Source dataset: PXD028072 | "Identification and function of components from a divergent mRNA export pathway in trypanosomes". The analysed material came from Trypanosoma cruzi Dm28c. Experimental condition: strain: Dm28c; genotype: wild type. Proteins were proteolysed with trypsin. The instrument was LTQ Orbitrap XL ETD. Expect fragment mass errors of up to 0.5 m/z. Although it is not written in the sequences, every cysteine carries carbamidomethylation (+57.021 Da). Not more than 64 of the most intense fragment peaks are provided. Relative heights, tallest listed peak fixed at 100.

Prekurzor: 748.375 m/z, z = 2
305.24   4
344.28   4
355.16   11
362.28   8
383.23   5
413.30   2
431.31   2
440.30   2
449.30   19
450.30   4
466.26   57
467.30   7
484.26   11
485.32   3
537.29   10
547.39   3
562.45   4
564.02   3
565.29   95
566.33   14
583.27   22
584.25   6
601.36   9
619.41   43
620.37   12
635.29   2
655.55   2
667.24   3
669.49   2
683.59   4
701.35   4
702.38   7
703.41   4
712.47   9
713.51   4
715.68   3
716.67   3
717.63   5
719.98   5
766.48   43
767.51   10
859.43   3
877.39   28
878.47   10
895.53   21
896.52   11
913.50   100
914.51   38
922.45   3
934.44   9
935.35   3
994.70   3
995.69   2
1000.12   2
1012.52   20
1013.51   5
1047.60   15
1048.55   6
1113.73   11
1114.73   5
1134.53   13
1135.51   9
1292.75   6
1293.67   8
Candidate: (-17.03)-QGDVTVFFGLSGTGK - 0.99
PTMs: cyclisation to pyroglutamate on the N-terminus; Chemical formula: C68H102N16O22; Neutral mass: 1494.735 Da; Order taken from the database: Q1-V4, G14-K15
Annotated peaks:
305.24   4 <y3+>
344.28   4 <y4-H2O+>
355.16   11 <a4+>
362.28   8 <y4+>
383.23   5 <b4+>
413.30   2 <?>
431.31   2 <y5-H2O+>
440.30   2 <?>
449.30   19 <y5+>
450.30   4 <y5+ 13C>
466.26   57 <b5-H2O+>
467.30   7 <?>
484.26   11 <b5+>
485.32   3 <b5+ 13C>
537.29   10 <?>
547.39   3 <?>
562.45   4 <y6+>
564.02   3 <?>
565.29   95 <b6-H2O+>
566.33   14 <?>
583.27   22 <b6+>
584.25   6 <b6+ 13C>
601.36   9 <y7-H2O+>
619.41   43 <y7+>
620.37   12 <y7+ 13C>
635.29   2 <?>
655.55   2 <?>
667.24   3 <?>
669.49   2 <?>
683.59   4 <?>
701.35   4 <?>
702.38   7 <a7+>
703.41   4 <?>
712.47   9 <b7-H2O+>
713.51   4 <?>
715.68   3 <?>
716.67   3 <?>
717.63   5 <?>
719.98   5 <?>
766.48   43 <y8+>
767.51   10 <y8+ 13C>
859.43   3 <b8-H2O+>
877.39   28 <b8+>
878.47   10 <b8+ 13C>
895.53   21 <y9-H2O+>
896.52   11 <?>
913.50   100 <y9+>
914.51   38 <y9+ 13C>
922.45   3 <?>
934.44   9 <b9+>
935.35   3 <b9+ 13C>
994.70   3 <y10-H2O+>
995.69   2 <y10-H2O+ 13C>
1000.12   2 <?>
1012.52   20 <y10+>
1013.51   5 <y10+ 13C>
1047.60   15 <b10+>
1048.55   6 <b10+ 13C>
1113.73   11 <y11+>
1114.73   5 <y11+ 13C>
1134.53   13 <b11+>
1135.51   9 <b11+ 13C>
1292.75   6 <b13+>
1293.67   8 <?>